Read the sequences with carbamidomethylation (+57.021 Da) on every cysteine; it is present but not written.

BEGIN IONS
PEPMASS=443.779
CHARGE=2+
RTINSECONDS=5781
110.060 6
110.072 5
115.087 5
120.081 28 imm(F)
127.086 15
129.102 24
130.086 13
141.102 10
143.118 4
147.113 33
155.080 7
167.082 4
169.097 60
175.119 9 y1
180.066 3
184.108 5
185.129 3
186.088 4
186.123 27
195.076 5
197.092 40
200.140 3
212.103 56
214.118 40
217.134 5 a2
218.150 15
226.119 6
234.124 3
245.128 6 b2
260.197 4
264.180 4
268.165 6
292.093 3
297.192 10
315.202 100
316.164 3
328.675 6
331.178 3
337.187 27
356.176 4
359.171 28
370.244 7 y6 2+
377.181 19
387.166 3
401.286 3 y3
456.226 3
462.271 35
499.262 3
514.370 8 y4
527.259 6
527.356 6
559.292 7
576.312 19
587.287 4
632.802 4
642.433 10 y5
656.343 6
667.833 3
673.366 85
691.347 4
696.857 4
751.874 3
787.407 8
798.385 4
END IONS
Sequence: FPQLLLR - high, 90%
Chemical formula: C43H71N11O9
Calculated monoisotopic mass: 885.5436 Da
Intensity explained: 8%
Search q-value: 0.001
Source protein: Integration host factor subunit beta (ihfB, Q1LQG7)
Position in protein: 14-20
Protein's organism: Cupriavidus metallidurans
Measured neutral mass: 885.543 Da

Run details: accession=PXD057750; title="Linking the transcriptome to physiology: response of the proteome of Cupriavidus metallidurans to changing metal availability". Organism(s): Cupriavidus metallidurans CH34. Proteolysis was carried out with trypsin. Precursors were fragmented using HCD; instrument: Orbitrap Exploris 480.